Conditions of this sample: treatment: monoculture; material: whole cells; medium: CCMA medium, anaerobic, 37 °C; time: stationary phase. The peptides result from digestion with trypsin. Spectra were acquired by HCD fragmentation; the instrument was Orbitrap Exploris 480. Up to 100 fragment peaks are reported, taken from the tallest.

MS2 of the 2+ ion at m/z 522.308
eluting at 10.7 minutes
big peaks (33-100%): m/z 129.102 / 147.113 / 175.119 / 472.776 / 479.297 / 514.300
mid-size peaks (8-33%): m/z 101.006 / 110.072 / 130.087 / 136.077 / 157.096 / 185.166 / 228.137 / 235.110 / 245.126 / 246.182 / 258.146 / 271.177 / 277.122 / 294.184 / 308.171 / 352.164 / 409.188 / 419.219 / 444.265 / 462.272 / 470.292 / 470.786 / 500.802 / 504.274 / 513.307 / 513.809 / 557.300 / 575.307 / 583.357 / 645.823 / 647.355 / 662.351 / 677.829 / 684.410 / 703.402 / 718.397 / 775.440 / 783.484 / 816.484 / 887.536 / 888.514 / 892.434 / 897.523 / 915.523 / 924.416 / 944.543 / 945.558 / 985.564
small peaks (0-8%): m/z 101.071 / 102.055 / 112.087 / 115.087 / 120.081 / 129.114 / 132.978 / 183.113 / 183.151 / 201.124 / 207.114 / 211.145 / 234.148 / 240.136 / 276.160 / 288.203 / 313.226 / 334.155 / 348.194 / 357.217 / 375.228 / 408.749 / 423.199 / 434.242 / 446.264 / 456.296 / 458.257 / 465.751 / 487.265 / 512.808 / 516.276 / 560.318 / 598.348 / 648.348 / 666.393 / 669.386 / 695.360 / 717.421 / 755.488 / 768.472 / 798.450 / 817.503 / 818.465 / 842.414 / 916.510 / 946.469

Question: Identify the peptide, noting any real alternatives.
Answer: VGALKEGIEK (confidence 0.99)

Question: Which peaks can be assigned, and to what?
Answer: y1 (147.113), y2 (276.160), y4 (446.264), y5 (575.307), y6 (703.402), y7 (816.484), y7++ (408.749), y8 (887.536), y8++ (444.265), y9 (944.543), y9++ (472.776), b2 (157.096), b3 (228.137), b6 (598.348), b8 (768.472), y1-NH3 (130.087), y2-H2O (258.146), y5-H2O (557.300), a2 (129.102), precursor-H2O++ (513.307), internal ALK (313.226), imm(E) (102.055)

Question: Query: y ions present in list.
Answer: y1, y2, y4, y5, y6, y7, y8 and y9.

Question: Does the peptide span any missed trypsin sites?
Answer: 1 missed: after K5.

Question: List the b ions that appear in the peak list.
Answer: b2, b3, b6 and b8.